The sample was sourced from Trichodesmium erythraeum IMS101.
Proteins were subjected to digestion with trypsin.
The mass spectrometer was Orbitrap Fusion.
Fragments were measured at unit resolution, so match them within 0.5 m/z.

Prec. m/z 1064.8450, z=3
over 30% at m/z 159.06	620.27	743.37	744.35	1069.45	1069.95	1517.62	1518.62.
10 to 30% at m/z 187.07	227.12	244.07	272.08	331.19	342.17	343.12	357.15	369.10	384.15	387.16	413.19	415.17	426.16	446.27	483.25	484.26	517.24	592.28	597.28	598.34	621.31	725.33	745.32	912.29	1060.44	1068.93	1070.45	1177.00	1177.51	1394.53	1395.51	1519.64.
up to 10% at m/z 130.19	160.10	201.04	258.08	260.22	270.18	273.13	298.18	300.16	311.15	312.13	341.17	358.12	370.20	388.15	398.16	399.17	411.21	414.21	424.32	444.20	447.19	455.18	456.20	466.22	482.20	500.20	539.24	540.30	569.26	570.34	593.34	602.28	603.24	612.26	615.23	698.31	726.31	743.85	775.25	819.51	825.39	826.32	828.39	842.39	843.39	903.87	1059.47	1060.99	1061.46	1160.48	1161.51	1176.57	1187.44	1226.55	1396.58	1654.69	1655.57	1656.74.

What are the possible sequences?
{"EAWLDQVTIPATNVHPMETGSGDPEADALK": "99%"}

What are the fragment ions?
260.22 [y2]; 331.19 [y3]; 446.27 [y4]; 517.24 [y5]; 1059.47 [y11]; 1160.48 [y12]; 1517.62 [y15]; 1654.69 [y16]; 1069.45 [y21++]; 201.04 [b2]; 387.16 [b3]; 500.20 [b4]; 615.23 [b5]; 842.39 [b7]; 369.10 [b3-H2O]; 482.20 [b4-H2O]; 597.28 [b5-H2O]; 825.39 [b7-NH3]; 725.33 [b6-H2O or y7-H2O]; 743.37 [y7 or b6]; 159.06 [imm W]; 370.20 [b3-H2O 13C]; 388.15 [b3 13C]; 1518.62 [y15 13C]; 1655.57 [y16 13C]

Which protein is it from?
6-phosphogluconolactonase (pgl, Q118T7), residues 87 to 116.

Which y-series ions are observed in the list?
y2, y3, y4, y5, y11, y12, y15, y16 and y21.

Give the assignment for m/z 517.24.
It is y5 at m/z 517.24: the last 5 residues (ADALK), charge 1+.

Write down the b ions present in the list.
b2, b3, b4, b5 and b7.